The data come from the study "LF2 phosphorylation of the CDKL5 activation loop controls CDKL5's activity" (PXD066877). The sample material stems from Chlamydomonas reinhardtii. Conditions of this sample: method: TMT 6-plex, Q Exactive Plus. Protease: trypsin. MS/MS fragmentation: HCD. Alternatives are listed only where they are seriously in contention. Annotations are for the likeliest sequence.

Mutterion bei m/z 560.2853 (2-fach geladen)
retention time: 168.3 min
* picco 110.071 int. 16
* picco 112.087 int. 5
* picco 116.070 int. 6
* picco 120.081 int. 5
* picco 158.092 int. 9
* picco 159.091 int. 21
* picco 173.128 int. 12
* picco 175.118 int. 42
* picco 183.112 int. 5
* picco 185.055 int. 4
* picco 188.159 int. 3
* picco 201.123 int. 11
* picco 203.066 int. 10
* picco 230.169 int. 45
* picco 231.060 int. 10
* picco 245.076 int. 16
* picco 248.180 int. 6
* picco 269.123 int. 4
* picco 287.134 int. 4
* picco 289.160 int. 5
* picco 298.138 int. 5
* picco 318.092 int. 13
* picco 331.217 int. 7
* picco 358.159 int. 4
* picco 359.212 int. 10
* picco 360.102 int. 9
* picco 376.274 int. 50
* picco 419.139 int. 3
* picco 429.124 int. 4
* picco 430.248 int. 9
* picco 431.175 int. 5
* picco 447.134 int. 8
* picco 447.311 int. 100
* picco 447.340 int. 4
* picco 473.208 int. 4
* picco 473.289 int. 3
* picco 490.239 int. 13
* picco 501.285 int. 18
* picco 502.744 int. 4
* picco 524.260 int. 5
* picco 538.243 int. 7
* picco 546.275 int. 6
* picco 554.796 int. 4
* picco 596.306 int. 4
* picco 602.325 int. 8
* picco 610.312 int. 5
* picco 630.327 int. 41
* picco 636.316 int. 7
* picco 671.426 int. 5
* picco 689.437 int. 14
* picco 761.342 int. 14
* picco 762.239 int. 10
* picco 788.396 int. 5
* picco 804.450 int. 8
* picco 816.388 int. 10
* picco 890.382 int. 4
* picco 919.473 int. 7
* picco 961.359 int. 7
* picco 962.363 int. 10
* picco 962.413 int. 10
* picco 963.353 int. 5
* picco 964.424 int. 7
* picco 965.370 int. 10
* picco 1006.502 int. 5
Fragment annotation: tag ion at 230.169 | y1 at 175.118 | b4 at 630.327 | imm W at 159.091 | b3 at 501.285 | y3 at 490.239 | b1 at 359.212 | y1-NH3 at 158.092 | b2 at 430.248 | a1 at 331.217 | imm R-NH3 at 112.087 | y3-NH3 at 473.208 | y2-NH3 at 287.134 | a3 at 473.289
Sequence: (+229.16)-EAAEWER, 85%; alternatively something unlisted, 15%
Mods: a TMT 6/10/11-plex tag on the N-terminus; Theoretical neutral mass: 1118.5559 Da; Error: +0.1 ppm; Share of listed intensity explained: 32%